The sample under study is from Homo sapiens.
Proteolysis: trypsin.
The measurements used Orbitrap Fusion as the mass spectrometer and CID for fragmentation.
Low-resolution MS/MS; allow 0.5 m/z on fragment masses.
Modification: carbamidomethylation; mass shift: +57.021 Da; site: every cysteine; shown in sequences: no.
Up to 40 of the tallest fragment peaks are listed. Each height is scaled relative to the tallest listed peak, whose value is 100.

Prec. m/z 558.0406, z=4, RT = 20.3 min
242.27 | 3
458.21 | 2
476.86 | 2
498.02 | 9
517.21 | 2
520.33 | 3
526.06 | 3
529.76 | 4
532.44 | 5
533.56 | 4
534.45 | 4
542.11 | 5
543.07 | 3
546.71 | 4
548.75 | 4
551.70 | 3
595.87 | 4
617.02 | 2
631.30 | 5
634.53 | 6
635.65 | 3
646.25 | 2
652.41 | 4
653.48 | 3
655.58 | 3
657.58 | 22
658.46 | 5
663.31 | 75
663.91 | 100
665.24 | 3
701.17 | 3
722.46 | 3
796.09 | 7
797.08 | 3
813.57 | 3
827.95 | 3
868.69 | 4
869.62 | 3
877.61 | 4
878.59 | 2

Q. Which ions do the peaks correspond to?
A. 595.87 y10²⁺ | 652.41 y11²⁺ +I | 813.57 y14²⁺ +GQH | 877.61 y15²⁺ +Q | 663.31 y17³⁺ +PH | 242.27 b2 +IK | 520.33 b9²⁺ | 722.46 b13²⁺ | 796.09 b14²⁺ +F

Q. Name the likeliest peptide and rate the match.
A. IKPHQGQHIGEMSFLQHNK [0.99]

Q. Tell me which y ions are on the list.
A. y10, y11, y14, y15 and y17.

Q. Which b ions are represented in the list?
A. b2, b9, b13 and b14.

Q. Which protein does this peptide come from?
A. Vascular endothelial growth factor A, long form (VEGFA, P15692), residues 289 to 307.